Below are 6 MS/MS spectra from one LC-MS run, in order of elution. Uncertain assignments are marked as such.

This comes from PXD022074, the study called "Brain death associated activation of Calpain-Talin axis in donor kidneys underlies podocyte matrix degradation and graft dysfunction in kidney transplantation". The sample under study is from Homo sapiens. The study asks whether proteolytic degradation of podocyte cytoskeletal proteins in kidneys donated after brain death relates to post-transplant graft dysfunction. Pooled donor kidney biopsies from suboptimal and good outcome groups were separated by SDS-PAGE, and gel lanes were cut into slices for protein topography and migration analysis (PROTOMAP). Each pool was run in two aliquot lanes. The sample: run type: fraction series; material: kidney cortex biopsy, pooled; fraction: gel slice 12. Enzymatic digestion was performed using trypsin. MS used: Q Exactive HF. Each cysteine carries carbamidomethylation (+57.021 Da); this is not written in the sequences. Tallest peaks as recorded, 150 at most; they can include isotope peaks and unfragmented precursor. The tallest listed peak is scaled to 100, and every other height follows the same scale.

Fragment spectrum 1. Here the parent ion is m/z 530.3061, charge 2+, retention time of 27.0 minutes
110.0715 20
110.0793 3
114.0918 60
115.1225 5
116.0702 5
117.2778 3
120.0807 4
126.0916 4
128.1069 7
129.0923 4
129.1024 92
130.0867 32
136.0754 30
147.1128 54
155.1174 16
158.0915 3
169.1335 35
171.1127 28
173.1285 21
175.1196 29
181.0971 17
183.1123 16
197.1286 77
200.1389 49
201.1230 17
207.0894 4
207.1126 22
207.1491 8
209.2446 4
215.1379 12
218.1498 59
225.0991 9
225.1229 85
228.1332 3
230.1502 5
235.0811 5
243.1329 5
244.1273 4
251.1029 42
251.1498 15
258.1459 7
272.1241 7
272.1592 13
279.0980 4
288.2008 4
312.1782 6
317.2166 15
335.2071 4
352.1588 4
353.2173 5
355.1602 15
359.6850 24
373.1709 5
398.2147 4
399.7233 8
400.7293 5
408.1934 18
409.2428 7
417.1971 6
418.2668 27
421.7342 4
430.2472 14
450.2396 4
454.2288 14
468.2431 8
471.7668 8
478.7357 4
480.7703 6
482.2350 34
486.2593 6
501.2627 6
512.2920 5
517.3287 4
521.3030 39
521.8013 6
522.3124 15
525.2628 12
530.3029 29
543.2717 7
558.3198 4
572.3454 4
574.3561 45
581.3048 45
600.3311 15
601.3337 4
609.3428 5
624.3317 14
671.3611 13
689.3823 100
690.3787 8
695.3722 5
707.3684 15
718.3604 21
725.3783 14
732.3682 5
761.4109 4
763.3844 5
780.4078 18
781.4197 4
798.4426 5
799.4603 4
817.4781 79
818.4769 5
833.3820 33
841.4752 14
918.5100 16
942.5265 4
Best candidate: [+42.0106]-VTKDGVTVAK
Reliability: 0.85
What each peak is: [(114.0918, "a1"), (129.1024, "y1-18"), (130.0867, "y1-17"), (147.1128, "y1"), (171.1127, "VA internal"), (200.1389, "y2-18"), (201.1230, "y2-17"), (215.1379, "a2"), (218.1498, "y2"), (225.1229, "b2-18"), (230.1502, "TK internal"), (243.1329, "b2"), (244.1273, "KD internal"), (258.1459, "GVT internal"), (272.1241, "DGV internal"), (272.1592, "TVA internal"), (317.2166, "y3"), (353.2173, "b3-18"), (373.1709, "DGVT internal"), (409.2428, "y8^2"), (418.2668, "y4"), (421.7342, "b8^2"), (468.2431, "b4-18"), (486.2593, "b4"), (517.3287, "y5"), (521.3030, "prec-18^2"), (521.8013, "prec-18^2 iso1"), (525.2628, "b5-18"), (530.3029, "prec^2"), (543.2717, "b5"), (574.3561, "y6"), (624.3317, "b6-18"), (689.3823, "y7"), (725.3783, "b7-18"), (799.4603, "y8-18"), (817.4781, "y8"), (818.4769, "y8 iso1")]

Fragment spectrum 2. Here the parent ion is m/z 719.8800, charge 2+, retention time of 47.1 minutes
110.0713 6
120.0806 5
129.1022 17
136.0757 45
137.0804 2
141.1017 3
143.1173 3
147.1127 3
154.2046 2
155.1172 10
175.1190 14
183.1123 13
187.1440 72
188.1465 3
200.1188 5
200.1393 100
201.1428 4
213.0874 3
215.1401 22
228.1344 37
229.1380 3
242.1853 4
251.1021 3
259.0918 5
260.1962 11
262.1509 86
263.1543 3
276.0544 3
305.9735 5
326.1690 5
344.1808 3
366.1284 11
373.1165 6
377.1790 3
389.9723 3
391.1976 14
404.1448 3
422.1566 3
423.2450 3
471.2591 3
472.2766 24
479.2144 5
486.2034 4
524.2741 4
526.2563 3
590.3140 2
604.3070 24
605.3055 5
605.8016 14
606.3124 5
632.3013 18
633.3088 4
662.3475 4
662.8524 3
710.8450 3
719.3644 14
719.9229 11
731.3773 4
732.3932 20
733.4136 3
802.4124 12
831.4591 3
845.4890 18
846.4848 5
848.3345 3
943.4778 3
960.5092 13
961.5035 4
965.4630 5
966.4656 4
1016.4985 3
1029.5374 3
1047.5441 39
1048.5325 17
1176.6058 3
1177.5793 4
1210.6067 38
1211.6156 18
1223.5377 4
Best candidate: NLYSDLKNLDSR as its M+1 isotope
Reliability: 0.99
What each peak is: [(136.0757, "immonium Y"), (137.0804, "immonium Y iso1"), (175.1190, "y1"), (200.1393, "a2"), (201.1428, "a2 iso1"), (228.1344, "b2"), (229.1380, "b2 iso1"), (242.1853, "LK internal"), (251.1021, "YS internal"), (262.1509, "y2"), (263.1543, "y2 iso1"), (366.1284, "YSD internal"), (377.1790, "y3"), (391.1976, "b3"), (423.2450, "y7^2"), (471.2591, "DLKN internal"), (479.2144, "LYSD internal"), (524.2741, "y9^2"), (604.3070, "y5"), (605.3055, "y5 iso1"), (605.8016, "y10^2"), (662.3475, "y11^2"), (662.8524, "y11^2 iso1"), (732.3932, "y6"), (845.4890, "y7"), (846.4848, "y7 iso1"), (943.4778, "y8-17"), (960.5092, "y8"), (1029.5374, "y9-18"), (1047.5441, "y9"), (1210.6067, "y10"), (1211.6156, "y10 iso1")]

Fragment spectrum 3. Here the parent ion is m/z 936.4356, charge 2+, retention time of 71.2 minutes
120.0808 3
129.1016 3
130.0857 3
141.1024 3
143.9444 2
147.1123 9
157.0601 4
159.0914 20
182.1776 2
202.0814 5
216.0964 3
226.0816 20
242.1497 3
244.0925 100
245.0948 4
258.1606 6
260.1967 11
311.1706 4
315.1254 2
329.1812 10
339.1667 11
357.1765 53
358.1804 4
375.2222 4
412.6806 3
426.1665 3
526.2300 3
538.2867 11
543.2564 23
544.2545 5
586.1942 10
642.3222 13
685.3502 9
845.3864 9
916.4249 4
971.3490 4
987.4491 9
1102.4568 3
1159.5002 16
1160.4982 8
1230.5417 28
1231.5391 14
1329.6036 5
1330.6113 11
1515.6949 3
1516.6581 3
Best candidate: [+42.0106]-SNIWVAGDAACFYDIK
Reliability: 0.90
What each peak is: [(120.0808, "immonium F"), (129.1016, "y1-18"), (130.0857, "y1-17"), (147.1123, "y1"), (159.0914, "immonium W"), (216.0964, "a2"), (226.0816, "b2-18"), (244.0925, "b2"), (245.0948, "b2 iso1"), (260.1967, "y2"), (329.1812, "a3"), (339.1667, "b3-18"), (357.1765, "b3"), (358.1804, "b3 iso1"), (375.2222, "y3"), (426.1665, "FYD internal"), (526.2300, "b4-17"), (538.2867, "y4"), (543.2564, "b4"), (544.2545, "b4 iso1"), (586.1942, "CFYD internal"), (642.3222, "b5"), (685.3502, "y5"), (845.3864, "y6"), (916.4249, "y7"), (987.4491, "y8"), (1159.5002, "y10"), (1160.4982, "y10 iso1"), (1230.5417, "y11"), (1231.5391, "y11 iso1"), (1329.6036, "y12"), (1515.6949, "y13")]

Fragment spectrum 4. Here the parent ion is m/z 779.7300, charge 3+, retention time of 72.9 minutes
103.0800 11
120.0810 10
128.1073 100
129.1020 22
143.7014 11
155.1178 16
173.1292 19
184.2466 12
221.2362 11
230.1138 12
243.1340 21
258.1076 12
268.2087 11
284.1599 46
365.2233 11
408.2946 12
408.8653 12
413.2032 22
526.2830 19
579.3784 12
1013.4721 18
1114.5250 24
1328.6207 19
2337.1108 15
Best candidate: [+42.0106]-IQEIIEQLDVTTSEYEKEK
Reliability: 0.40
What each peak is: [(128.1073, "a1"), (129.1020, "y1-18"), (230.1138, "QE-28 internal"), (243.1340, "EI internal"), (258.1076, "QE internal"), (284.1599, "b2"), (413.2032, "b3"), (526.2830, "b4"), (1013.4721, "y8"), (1114.5250, "y9"), (1328.6207, "y11")]

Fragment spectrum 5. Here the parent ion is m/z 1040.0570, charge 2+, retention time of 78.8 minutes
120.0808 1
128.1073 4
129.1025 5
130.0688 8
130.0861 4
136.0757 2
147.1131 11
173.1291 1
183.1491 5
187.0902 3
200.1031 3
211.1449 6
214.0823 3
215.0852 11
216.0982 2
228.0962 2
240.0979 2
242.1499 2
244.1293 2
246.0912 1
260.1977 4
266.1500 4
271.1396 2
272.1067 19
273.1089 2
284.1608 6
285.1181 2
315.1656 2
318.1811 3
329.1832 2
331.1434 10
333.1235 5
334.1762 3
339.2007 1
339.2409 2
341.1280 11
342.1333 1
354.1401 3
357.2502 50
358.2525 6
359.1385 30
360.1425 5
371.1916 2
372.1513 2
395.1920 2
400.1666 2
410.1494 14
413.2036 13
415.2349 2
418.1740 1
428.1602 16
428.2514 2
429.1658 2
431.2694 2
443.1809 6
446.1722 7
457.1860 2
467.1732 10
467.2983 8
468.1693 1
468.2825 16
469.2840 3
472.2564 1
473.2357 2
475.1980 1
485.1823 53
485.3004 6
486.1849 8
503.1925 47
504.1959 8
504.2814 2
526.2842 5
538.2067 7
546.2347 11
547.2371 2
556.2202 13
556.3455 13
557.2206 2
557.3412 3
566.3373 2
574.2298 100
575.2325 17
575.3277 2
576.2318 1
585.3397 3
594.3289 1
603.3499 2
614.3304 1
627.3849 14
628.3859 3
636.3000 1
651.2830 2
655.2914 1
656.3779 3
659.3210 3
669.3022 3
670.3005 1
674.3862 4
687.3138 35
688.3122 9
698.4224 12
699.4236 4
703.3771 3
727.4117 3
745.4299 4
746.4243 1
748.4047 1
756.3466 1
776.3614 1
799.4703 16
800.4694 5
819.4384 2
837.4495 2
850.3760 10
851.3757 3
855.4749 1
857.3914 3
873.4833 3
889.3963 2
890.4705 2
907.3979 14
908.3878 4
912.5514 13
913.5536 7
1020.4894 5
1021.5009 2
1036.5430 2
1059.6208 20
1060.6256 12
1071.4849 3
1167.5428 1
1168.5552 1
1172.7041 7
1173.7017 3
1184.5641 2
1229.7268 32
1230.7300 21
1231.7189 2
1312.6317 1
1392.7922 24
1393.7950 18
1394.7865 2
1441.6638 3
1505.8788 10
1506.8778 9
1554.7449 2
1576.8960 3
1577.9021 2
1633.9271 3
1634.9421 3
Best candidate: [+26.0157]-MGGSSGALYGLFLTAAAQPLK
Reliability: 0.90
What each peak is: [(120.0808, "immonium F"), (129.1025, "y1-18"), (130.0688, "a1"), (130.0861, "y1-17"), (136.0757, "immonium Y"), (147.1131, "y1"), (183.1491, "PL-28 internal"), (187.0902, "a2"), (200.1031, "AQ internal"), (211.1449, "PL internal"), (215.0852, "b2"), (216.0982, "SGA internal"), (242.1499, "GAL internal"), (244.1293, "TAA internal"), (260.1977, "y2"), (271.1396, "AAQ internal"), (272.1067, "b3"), (273.1089, "b3 iso1"), (315.1656, "TAAA internal"), (318.1811, "GLF internal"), (329.1832, "SGAL internal"), (331.1434, "a4"), (334.1762, "LYG internal"), (339.2007, "QPL internal"), (339.2409, "y3-18"), (341.1280, "b4-18"), (342.1333, "b4-18 iso1"), (357.2502, "y3"), (358.2525, "y3 iso1"), (359.1385, "b4"), (360.1425, "b4 iso1"), (418.1740, "a5"), (428.1602, "b5-18"), (429.1658, "b5-18 iso1"), (446.1722, "b5"), (467.2983, "y4-18"), (468.2825, "y4-17"), (469.2840, "y4-17 iso1"), (475.1980, "a6"), (485.1823, "b6-18"), (486.1849, "b6-18 iso1"), (503.1925, "b6"), (504.1959, "b6 iso1"), (546.2347, "a7"), (547.2371, "a7 iso1"), (556.2202, "b7-18"), (556.3455, "y5"), (557.2206, "b7-18 iso1"), (574.2298, "b7"), (575.2325, "b7 iso1"), (576.2318, "b7 iso2"), (627.3849, "y6"), (628.3859, "y6 iso1"), (659.3210, "a8"), (669.3022, "b8-18"), (670.3005, "b8-18 iso1"), (687.3138, "b8"), (688.3122, "b8 iso1"), (698.4224, "y7"), (699.4236, "y7 iso1"), (799.4703, "y8"), (800.4694, "y8 iso1"), (850.3760, "b9"), (851.3757, "b9 iso1"), (889.3963, "b10-18"), (907.3979, "b10"), (912.5514, "y9"), (913.5536, "y9 iso1"), (1020.4894, "b11"), (1021.5009, "b11 iso1"), (1059.6208, "y10"), (1060.6256, "y10 iso1"), (1167.5428, "b12"), (1168.5552, "b12 iso1"), (1172.7041, "y11"), (1173.7017, "y11 iso1"), (1229.7268, "y12"), (1230.7300, "y12 iso1"), (1392.7922, "y13"), (1393.7950, "y13 iso1"), (1394.7865, "y13 iso2"), (1505.8788, "y14"), (1506.8778, "y14 iso1"), (1633.9271, "y16"), (1634.9421, "y16 iso1")]

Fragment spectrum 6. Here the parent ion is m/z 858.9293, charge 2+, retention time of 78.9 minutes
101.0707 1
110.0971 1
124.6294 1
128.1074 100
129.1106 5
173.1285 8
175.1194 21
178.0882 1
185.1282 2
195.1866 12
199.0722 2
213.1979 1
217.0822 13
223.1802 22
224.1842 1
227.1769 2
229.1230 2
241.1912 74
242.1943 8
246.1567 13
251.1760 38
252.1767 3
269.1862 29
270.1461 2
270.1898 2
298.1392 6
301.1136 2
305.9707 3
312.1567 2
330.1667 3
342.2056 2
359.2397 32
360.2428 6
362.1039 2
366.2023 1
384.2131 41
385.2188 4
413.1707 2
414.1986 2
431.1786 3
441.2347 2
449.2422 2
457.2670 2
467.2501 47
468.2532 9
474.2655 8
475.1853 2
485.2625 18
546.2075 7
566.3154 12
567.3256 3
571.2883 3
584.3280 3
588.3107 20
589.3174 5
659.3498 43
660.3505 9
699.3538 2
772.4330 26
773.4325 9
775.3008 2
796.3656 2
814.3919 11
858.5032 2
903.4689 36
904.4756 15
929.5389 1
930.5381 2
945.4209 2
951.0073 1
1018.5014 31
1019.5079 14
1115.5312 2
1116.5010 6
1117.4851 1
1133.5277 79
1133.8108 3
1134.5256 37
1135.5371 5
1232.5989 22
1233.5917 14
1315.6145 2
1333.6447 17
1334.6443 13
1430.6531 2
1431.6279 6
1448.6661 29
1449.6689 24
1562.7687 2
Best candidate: [+42.0106]-LLDTVDDMLANDIAR
Reliability: 0.85
What each peak is: [(128.1074, "a1"), (129.1106, "a1 iso1"), (175.1194, "y1"), (185.1282, "LA internal"), (199.0722, "DT-18 internal"), (217.0822, "DT internal"), (241.1912, "a2"), (242.1943, "a2 iso1"), (246.1567, "y2"), (251.1760, "b2-18"), (252.1767, "b2-18 iso1"), (269.1862, "b2"), (270.1898, "b2 iso1"), (301.1136, "AND internal"), (312.1567, "LDT-18 internal"), (330.1667, "LDT internal"), (359.2397, "y3"), (360.2428, "y3 iso1"), (362.1039, "DDM internal"), (366.2023, "b3-18"), (384.2131, "b3"), (385.2188, "b3 iso1"), (414.1986, "LAND internal"), (431.1786, "DTVD internal"), (457.2670, "a4"), (467.2501, "b4-18"), (468.2532, "b4-18 iso1"), (474.2655, "y4"), (475.1853, "DDML internal"), (485.2625, "b4"), (566.3154, "b5-18"), (571.2883, "y5-17"), (584.3280, "b5"), (588.3107, "y5"), (589.3174, "y5 iso1"), (659.3498, "y6"), (660.3505, "y6 iso1"), (699.3538, "b6"), (772.4330, "y7"), (773.4325, "y7 iso1"), (796.3656, "b7-18"), (814.3919, "b7"), (903.4689, "y8"), (904.4756, "y8 iso1"), (945.4209, "b8"), (1018.5014, "y9"), (1019.5079, "y9 iso1"), (1115.5312, "y10-18"), (1116.5010, "y10-17"), (1133.5277, "y10"), (1134.5256, "y10 iso1"), (1135.5371, "y10 iso2"), (1232.5989, "y11"), (1233.5917, "y11 iso1"), (1315.6145, "y12-18"), (1333.6447, "y12"), (1334.6443, "y12 iso1"), (1430.6531, "y13-18"), (1431.6279, "y13-17"), (1448.6661, "y13"), (1449.6689, "y13 iso1")]